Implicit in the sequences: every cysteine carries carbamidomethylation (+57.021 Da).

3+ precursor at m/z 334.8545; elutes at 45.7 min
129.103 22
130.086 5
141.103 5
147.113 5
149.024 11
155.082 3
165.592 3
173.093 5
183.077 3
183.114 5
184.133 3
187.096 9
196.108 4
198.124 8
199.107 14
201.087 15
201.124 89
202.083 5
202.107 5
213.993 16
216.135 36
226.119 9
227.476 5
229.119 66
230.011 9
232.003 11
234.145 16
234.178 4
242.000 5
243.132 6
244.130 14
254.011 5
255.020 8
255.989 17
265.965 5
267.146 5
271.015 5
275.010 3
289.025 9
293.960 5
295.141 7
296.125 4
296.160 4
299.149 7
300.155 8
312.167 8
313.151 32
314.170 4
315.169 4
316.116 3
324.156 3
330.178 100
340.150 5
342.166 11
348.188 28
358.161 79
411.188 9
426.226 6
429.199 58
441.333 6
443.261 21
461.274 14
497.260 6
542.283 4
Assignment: DLEALLNSK [99%]
Modified residues: none
Calculated mass: 1001.5393 Da
Taxon: Homo sapiens
Observed mass: 1001.542 Da
Order not fixed by the main ion series: D1-L2
Labelled peaks:
330.178	y3-H2O
201.124	a2
358.161	b3
229.119	b2
429.199	b4
216.135	y2-H2O
348.188	y3
129.103	y1-H2O
443.261	y4-H2O
234.145	y2
201.087	internal EA
461.274	y4
411.188	b4-H2O
243.132	internal LE
147.113	y1
173.093	internal EA-CO
340.150	b3-H2O
202.083	internal NS
130.086	y1-NH3
296.160	internal LEA-H2O
314.170	internal LEA
542.283	b5
315.169	internal LNS
165.592	y3-H2O 2+
183.077	internal EA-H2O

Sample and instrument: Species: Homo sapiens. The protein sample was treated with trypsin for digestion. Spectra were acquired by HCD fragmentation.